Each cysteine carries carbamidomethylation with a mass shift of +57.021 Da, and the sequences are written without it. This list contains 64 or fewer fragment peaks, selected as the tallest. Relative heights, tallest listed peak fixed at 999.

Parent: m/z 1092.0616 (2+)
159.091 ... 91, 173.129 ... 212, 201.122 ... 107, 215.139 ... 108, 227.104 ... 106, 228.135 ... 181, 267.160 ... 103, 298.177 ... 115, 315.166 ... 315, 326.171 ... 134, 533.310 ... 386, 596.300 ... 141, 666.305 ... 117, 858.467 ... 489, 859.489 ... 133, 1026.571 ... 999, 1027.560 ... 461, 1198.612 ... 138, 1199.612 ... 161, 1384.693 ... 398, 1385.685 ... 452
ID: SLNLTGNVWGDPAPEVSWIK (0.90)
Elemental formula: C100H151N25O30; Theoretical neutral mass: 2182.1059 Da; Mass error: +1.3 ppm; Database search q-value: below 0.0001; Protein match: Myomesin 1A (skelemin) (myom1a, A0A8M1NUG4); Protein positions: 1398-1417; Species: Danio rerio; Observed mass: 2182.109 Da; Order not shown by the fragments: S1-L2, L4-V8, G10-D11, P12-A13, P14-V16, S17-K20
Fragment annotation: 159.091 (Imm-W) | 173.129 (a2) | 201.122 (b2) | 215.139 (int(LT)) | 227.104 (int(PE)) | 228.135 (int(LN)) | 315.166 (b3) | 326.171 (int(PEV)) | 533.310 (y4) | 858.467 (y7) | 1026.571 (y9) | 1198.612 (y11) | 1199.612 (y11 M+1) | 1384.693 (y12) | 1385.685 (y12 M+1)

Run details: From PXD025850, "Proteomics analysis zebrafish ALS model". The sample was sourced from Danio rerio. Sample details: material: whole larvae; time: 6 days post fertilization. The proteins underwent trypsin digestion. The measurements were made on Q Exactive.